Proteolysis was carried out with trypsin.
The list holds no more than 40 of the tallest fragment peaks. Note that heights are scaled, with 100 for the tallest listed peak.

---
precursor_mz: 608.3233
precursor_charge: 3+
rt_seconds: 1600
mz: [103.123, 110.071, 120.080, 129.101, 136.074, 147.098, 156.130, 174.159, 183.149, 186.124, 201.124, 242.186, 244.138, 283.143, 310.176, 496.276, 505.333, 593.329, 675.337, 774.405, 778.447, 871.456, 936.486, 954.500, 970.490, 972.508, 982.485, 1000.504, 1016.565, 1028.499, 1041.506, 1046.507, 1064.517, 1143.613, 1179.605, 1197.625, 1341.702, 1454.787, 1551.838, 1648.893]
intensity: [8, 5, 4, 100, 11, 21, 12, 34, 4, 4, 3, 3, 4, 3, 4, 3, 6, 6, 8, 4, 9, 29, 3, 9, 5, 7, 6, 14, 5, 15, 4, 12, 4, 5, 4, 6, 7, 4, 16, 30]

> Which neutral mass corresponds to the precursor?
Mass (neutral) 1821.948 Da, computed as (m/z − 1.00728) × 3.

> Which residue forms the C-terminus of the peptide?
That is lysine (K).

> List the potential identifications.
#1 SSPPIGLDGKPVTTYYK (99%)

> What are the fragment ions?
310.18 is y_2; 675.34 is y_5; 774.41 is y_6; 871.46 is y_7; 1341.70 is y_12; 1454.79 is y_13; 1551.84 is y_14; 1648.89 is y_15; 129.10 is y_1-H2O; 496.28 is internal-PIGLD; 593.33 is internal-PPIGLD; 136.07 is imm. Y